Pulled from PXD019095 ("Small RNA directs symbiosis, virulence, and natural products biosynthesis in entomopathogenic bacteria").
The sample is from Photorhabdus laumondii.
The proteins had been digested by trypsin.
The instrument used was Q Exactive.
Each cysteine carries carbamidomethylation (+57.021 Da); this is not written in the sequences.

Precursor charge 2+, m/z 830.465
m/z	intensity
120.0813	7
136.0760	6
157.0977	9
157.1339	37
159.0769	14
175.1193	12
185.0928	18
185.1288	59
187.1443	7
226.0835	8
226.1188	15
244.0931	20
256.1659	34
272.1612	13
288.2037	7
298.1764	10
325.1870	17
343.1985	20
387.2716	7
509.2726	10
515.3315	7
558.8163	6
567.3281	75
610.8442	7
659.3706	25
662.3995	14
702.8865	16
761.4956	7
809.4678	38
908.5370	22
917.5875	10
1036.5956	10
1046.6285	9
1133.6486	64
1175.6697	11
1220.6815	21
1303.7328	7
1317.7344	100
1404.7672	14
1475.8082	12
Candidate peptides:
1. ALASPSPQVFFQVLR (99%)
Modified residues: none
Chemical formula: C78H122N20O20
Monoisotopic mass: 1658.9144 Da
Matched intensity: 88%
Cleavages seen: 13 of 14
Species: Photorhabdus laumondii
Residues the ladder does not order: A1-L2
Fragment assignments: 120.0813 imm. F; 157.0977 int. SP-CO; 157.1339 a_2; 159.0769 int. AS; 175.1193 y_1; 185.0928 int. SP; 185.1288 b_2; 226.1188 int. PQ; 256.1659 b_3; 272.1612 int. LAS; 288.2037 y_2; 325.1870 b_4-H2O; 343.1985 b_4; 387.2716 y_3; 509.2726 b_6-H2O; 515.3315 y_4; 558.8163 y_9-NH3²⁺; 567.3281 y_9²⁺; 610.8442 y_10²⁺; 659.3706 y_11²⁺; 662.3995 y_5; 702.8865 y_12²⁺; 809.4678 y_6; 908.5370 y_7; 1036.5956 y_8; 1133.6486 y_9; 1220.6815 y_10; 1317.7344 y_11; 1404.7672 y_12; 1475.8082 y_13
Probable second peptide in the scan: ENIQEEGVIQFLLK [z=2] - 244.0931 b_2; 761.4956 y_6; 917.5875 y_8; 1046.6285 y_9; 1175.6697 y_10; 1303.7328 y_11